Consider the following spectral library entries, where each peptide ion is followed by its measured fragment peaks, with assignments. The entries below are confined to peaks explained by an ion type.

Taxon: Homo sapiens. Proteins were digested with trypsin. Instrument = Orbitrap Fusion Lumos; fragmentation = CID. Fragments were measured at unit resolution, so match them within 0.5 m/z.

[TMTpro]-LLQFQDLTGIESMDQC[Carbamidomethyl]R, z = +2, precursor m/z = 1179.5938
```
418.41=36.7 [b(1)]
463.24=39.3 [y(3)]
464.25=13.9 [y(3) M+1]
531.43=29.3 [b(2)]
659.54=25.3 [b(3)]
796.33=41.6 [y(6)]
797.29=27.6 [y(6) M+1]
806.49=22.3 [b(4)]
807.47=14.2 [b(4) M+1]
925.34=38.2 [y(7)]
934.59=24.6 [b(5)]
935.67=18.3 [b(5) M+1]
1038.47=15.8 [y(8)]
1049.58=100.0 [b(6)]
1095.35=37.1 [y(9)]
1096.54=31.6 [y(9) M+1]
1162.58=48.4 [b(7)]
1163.58=24.0 [b(7) M+1]
1196.50=29.3 [y(10)]
1263.72=14.6 [b(8)]
1309.60=53.2 [y(11)]
1433.89=23.8 [b(10)]
1535.63=13.6 [y(13)-NH3]
1562.92=21.1 [b(11)]
1699.66=16.3 [y(14)]
1895.86=18.3 [b(14)]
```
Confidence: 0.99

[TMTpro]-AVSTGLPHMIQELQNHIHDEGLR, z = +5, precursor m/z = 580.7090
```
475.40=30.3 [b(2)]
476.57=13.3 [b(2) M+1]
690.08=100.0 [y(17)^3]
746.79=89.2 [y(19)^3]
785.09=23.9 [b(12)^2]
```
Confidence: 0.98